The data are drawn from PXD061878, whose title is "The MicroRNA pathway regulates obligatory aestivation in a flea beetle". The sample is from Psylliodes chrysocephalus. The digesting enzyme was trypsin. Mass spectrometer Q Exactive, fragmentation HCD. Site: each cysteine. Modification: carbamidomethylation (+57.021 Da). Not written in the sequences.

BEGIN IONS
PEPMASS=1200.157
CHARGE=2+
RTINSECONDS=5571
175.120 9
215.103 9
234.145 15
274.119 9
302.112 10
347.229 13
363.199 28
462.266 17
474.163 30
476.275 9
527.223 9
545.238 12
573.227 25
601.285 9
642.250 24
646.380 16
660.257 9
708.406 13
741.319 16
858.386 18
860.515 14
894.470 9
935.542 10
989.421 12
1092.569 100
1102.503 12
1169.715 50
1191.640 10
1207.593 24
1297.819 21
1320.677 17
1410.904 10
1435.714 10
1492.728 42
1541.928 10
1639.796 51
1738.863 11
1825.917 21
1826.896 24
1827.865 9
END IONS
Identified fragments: 234.15 y(2) +SK | 347.23 y(3) +I | 476.28 y(4) +E | 646.38 y(6) +GL | 860.52 y(8) +TI | 1169.72 y(11) +PLV | 1297.82 y(12) +K | 1410.90 y(13) +L | 1541.93 y(14) +M | 935.54 y(17)++ +AQE | 215.10 b(2) +DV | 601.29 b(6) | 858.39 b(8) +QE | 989.42 b(9) +M | 1102.50 b(10) +L | 1191.64 parent-NH3++
Top hit: DVLSDAQEMLKPLVTIGLEISK
Confidence: 99%
Alternatives: none
Modified residues: none | Intensity explained: 31% | Bond coverage: 12 of 21 | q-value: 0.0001 | Neutral mass: 2398.299 Da | Order not fixed by the main ion series: D1-V2, L3-D5, Q7-E8, P12-V14, T15-I16, G17-L18, S21-K22